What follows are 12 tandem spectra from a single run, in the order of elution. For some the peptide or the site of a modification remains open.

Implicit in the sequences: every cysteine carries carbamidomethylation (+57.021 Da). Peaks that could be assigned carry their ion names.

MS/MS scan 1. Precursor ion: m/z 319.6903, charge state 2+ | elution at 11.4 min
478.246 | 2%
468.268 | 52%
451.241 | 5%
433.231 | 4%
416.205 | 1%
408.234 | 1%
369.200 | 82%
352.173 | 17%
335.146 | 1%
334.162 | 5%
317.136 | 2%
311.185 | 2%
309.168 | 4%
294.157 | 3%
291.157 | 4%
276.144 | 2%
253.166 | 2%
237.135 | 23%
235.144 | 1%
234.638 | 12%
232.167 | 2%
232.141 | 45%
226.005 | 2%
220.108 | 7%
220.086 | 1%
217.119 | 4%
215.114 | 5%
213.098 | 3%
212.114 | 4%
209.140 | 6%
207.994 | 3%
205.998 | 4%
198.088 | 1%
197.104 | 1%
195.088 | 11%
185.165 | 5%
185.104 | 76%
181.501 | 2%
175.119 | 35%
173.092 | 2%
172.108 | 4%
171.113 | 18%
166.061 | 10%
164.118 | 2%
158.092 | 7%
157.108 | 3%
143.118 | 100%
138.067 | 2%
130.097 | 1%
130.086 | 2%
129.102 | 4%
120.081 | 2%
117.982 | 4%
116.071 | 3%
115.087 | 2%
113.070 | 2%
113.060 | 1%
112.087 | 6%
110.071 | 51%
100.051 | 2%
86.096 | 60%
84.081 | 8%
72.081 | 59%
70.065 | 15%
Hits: no reliable match

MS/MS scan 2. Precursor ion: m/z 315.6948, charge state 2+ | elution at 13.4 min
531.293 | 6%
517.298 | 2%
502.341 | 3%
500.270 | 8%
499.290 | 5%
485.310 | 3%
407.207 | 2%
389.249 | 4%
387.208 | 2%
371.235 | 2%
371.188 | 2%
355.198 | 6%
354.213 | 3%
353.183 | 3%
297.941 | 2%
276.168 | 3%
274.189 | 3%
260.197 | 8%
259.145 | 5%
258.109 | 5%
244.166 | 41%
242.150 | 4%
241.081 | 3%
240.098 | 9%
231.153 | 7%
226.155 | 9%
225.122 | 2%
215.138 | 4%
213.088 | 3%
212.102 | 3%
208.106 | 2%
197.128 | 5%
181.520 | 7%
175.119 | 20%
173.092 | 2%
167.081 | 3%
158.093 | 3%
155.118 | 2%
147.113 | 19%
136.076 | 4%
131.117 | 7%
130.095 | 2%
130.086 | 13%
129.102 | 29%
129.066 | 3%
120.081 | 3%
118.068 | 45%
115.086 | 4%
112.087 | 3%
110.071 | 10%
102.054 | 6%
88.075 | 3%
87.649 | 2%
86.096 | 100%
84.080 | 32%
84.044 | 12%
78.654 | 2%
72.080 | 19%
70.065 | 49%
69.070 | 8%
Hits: none found

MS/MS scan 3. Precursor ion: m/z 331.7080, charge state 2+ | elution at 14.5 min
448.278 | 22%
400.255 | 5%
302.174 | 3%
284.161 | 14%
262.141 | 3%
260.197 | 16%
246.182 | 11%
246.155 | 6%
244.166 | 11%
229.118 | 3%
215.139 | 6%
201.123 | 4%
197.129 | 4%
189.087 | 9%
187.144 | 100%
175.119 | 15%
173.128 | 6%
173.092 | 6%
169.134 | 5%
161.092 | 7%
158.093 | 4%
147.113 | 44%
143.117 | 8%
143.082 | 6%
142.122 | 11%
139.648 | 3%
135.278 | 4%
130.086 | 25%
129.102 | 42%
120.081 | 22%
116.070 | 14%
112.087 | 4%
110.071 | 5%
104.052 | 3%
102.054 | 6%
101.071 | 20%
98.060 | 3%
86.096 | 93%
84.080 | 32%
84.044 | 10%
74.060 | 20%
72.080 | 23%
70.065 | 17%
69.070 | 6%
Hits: unknown

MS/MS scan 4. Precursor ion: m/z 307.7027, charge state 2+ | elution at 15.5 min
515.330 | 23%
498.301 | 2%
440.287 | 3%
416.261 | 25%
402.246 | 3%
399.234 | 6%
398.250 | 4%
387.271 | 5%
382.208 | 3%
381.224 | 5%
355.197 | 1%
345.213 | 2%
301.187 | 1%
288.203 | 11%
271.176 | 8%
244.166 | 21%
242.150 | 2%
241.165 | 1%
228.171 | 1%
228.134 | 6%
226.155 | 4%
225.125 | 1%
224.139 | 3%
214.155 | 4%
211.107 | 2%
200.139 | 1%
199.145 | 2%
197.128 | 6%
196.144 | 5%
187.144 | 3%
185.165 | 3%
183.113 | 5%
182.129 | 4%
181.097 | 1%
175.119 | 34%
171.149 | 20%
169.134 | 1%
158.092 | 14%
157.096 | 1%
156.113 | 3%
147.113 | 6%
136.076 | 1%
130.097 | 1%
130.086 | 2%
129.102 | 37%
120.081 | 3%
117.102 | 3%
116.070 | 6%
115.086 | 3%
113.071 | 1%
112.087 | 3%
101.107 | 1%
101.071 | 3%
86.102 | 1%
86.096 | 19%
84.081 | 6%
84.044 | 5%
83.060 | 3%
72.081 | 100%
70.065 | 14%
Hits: unidentified

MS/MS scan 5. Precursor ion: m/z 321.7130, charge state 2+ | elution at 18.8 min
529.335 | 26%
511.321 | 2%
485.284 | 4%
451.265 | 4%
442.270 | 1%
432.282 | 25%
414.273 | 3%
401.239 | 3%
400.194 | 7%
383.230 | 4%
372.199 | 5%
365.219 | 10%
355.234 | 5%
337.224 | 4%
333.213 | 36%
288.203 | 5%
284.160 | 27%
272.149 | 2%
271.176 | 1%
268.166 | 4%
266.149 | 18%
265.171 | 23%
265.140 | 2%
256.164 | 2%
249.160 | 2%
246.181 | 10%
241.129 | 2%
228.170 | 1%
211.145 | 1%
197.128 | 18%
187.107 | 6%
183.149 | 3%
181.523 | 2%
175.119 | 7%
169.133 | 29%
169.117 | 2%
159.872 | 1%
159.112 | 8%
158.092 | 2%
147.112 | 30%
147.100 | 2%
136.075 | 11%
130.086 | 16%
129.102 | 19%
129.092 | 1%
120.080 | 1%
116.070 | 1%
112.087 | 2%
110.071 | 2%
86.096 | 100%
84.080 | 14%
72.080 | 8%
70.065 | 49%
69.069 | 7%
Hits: no confident match

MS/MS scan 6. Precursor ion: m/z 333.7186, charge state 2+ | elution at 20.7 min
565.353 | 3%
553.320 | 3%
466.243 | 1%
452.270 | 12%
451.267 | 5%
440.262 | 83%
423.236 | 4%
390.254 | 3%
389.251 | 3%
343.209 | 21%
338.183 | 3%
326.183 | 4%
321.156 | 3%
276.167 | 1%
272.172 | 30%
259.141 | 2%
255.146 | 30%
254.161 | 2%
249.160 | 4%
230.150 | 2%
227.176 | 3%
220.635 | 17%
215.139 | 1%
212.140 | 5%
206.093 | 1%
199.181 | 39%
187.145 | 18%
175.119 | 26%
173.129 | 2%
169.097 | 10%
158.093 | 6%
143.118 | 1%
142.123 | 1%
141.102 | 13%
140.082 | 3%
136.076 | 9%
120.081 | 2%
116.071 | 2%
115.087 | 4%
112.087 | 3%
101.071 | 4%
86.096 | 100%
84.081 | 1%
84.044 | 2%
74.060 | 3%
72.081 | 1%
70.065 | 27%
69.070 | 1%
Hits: unassigned

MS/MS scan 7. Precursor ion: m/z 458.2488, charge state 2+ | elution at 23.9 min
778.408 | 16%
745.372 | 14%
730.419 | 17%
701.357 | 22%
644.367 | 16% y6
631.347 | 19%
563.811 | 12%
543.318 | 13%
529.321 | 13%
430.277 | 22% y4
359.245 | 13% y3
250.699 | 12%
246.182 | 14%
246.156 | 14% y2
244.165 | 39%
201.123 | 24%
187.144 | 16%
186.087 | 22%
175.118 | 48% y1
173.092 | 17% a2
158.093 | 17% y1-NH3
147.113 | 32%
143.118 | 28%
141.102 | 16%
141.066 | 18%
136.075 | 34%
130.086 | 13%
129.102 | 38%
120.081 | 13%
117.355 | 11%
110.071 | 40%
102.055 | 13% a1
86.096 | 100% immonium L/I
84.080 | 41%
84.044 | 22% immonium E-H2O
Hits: {"EAADVALAR": "80%"}

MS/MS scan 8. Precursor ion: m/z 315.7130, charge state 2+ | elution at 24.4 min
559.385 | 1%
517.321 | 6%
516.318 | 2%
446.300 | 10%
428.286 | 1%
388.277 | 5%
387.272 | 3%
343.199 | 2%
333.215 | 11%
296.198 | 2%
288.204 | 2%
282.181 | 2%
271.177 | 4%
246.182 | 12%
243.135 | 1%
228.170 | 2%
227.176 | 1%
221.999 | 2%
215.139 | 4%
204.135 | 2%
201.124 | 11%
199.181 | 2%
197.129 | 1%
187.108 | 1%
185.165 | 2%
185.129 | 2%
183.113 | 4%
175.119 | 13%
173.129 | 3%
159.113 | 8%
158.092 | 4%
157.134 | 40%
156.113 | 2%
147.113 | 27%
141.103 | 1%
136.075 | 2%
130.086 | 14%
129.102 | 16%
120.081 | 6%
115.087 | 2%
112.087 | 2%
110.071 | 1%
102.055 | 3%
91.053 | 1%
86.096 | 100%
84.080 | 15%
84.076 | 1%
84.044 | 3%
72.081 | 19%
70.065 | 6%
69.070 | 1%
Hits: unassigned

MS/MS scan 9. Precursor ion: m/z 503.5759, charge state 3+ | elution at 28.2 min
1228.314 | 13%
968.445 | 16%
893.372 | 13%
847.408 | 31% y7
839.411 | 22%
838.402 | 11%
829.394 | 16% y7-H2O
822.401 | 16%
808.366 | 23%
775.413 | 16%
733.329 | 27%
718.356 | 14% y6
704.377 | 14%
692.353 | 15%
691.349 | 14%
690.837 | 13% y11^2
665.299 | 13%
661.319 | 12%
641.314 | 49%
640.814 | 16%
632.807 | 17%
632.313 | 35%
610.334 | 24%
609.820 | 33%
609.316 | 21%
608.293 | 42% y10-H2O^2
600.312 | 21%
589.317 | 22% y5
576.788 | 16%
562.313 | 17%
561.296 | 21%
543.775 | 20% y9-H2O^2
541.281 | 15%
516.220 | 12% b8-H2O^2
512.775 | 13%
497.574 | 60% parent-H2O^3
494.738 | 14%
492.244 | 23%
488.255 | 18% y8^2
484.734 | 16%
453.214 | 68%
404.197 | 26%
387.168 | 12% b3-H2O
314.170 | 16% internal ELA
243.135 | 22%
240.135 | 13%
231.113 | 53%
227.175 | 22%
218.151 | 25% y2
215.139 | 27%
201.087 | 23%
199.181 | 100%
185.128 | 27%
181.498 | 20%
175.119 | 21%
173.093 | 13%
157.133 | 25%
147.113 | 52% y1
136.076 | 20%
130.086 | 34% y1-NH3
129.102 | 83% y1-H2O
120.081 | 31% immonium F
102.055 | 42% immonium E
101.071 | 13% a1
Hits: {"QFEEKEEEELAK": "99%"}
Mods: none
Molecular formula: C65H101N15O26
Calculated monoisotopic mass: 1507.7042 Da
Bond coverage: 7 of 11
Source protein: Myb family DNA-binding domain-containing protein (TGME49_213890, S8F930)
Protein positions: 415-426

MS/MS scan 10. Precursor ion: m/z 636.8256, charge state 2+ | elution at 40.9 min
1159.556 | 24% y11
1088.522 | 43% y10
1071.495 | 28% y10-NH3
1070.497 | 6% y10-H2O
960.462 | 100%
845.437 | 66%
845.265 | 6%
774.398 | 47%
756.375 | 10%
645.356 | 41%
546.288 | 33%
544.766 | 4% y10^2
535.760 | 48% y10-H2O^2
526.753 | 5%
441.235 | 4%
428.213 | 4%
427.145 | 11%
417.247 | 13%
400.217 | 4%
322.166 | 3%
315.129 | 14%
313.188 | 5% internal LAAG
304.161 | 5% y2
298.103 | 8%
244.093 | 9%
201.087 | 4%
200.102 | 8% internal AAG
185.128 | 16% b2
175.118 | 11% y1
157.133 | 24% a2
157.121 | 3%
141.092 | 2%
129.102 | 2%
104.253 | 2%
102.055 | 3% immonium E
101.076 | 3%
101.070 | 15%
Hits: {"IAEEDVLAAGER": "40%"}

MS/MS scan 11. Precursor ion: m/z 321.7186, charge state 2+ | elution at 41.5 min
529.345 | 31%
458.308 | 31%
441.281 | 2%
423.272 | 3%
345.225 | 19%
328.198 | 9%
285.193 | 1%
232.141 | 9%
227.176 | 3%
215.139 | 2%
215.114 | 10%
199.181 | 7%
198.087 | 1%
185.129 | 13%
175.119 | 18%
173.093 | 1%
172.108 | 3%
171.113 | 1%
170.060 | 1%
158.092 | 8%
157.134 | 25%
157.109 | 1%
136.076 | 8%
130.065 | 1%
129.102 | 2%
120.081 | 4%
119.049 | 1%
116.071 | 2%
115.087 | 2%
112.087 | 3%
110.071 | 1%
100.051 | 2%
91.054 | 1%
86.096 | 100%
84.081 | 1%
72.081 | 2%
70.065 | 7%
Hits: not identified

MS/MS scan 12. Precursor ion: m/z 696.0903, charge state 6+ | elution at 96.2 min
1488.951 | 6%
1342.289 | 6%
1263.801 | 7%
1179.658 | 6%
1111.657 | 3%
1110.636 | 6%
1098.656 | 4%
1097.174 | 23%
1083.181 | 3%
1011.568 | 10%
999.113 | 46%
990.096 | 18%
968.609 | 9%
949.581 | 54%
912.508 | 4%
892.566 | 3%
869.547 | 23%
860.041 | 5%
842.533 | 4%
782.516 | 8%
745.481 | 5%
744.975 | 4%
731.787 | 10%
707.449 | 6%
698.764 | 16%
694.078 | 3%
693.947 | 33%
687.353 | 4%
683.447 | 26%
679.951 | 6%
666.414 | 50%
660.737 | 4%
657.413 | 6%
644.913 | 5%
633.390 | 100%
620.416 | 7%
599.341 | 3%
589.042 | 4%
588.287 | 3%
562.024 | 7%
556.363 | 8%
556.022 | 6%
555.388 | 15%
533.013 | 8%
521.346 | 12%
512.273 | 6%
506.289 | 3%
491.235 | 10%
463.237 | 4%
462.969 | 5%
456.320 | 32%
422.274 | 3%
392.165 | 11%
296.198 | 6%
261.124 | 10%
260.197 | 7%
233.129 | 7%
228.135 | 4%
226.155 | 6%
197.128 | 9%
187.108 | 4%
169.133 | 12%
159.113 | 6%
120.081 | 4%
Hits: unknown

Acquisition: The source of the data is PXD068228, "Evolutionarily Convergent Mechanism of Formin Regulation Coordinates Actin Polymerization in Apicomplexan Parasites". Origin (species): Toxoplasma gondii ME49. Experimental condition: strain: ME49; extract: in-gel tryptic digest. Protease used: trypsin. MS used: Orbitrap Eclipse.